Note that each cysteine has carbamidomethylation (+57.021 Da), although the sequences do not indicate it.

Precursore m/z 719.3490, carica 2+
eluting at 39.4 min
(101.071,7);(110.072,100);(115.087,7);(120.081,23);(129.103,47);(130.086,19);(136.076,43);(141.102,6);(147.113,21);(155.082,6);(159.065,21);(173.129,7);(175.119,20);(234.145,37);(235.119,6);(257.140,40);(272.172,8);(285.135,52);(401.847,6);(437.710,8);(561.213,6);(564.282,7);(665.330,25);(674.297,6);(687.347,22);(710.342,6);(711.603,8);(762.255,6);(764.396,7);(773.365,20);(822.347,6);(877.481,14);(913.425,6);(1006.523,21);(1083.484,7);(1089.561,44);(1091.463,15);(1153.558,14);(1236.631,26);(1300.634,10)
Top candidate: HFM(ox)ELVTCGLSK (0.99)
Elemental formula: C62H100N16O19S2
Share of listed intensity explained: 78%
Backbone bonds with an ion: 10 of 11
Protein: Small ribosomal subunit protein mS31 (MRPS31, Q92665)
Labelled peaks: 110.072 -> immonium H, 120.081 -> immonium F, 129.103 -> y1-H2O, 130.086 -> y1-NH3, 147.113 -> y1, 234.145 -> y2, 257.140 -> a2, 285.135 -> b2, 437.710 -> b7++, 561.213 -> b4, 564.282 -> y5, 665.330 -> y6, 674.297 -> b5, 687.347 -> p-CH4SO++, 710.342 -> p-H2O++, 764.396 -> y7, 773.365 -> b6, 877.481 -> y8, 1006.523 -> y9, 1089.561 -> y10-CH4SO, 1091.463 -> b9, 1153.558 -> y10, 1236.631 -> y11-CH4SO, 1300.634 -> y11

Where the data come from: Species sampled: Homo sapiens. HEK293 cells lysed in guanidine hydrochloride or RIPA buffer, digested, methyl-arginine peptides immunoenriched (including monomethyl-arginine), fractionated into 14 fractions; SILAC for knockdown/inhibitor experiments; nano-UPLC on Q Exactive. Experimental condition: strain: HEK293; material: cells; fraction: 01. Cleaved with trypsin. Which fragmentation method? HCD.